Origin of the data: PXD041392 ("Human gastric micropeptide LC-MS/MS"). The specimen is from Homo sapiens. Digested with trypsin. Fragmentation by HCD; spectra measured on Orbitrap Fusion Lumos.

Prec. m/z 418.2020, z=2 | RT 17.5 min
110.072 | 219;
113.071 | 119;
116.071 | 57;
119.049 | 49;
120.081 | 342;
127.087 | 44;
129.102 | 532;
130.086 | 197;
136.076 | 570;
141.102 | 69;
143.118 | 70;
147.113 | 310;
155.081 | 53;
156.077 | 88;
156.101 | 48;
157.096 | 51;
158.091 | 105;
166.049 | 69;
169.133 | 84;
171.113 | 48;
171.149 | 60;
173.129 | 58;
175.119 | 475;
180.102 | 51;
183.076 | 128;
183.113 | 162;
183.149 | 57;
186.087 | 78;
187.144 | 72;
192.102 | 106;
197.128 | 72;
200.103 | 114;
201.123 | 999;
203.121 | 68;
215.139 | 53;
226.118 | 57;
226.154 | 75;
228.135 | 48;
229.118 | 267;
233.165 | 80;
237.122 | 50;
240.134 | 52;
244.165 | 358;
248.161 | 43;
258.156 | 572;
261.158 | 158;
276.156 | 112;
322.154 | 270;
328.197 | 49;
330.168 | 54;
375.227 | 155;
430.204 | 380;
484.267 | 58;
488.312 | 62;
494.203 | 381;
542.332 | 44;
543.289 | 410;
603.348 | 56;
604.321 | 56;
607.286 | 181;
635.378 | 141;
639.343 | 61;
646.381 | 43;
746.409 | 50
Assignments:
* 175.119 = y(1) +R
* 322.154 = y(2) +M[+15.9949]
* 494.203 = y(4) +GD
* 607.286 = y(5) +I
* 229.118 = b(2) +DL
* 158.091 = y(1)-NH3
* 258.156 = y(2)-CH4SO
* 430.204 = y(4)-CH4SO
* 543.289 = y(5)-CH4SO
* 201.123 = a(2)
Possible sequences:
#1 DLIGDM[+15.9949]R [very likely]
Modifications: oxidation on M6
Molecular formula: C33H58N10O13S
Bond coverage: 4 of 6
Source protein: Annexin A10 (ANXA10, Q9UJ72)
Location: 66-72
Observed mass: 834.389 Da
Stretches of unproven order: D1-L2, G4-D5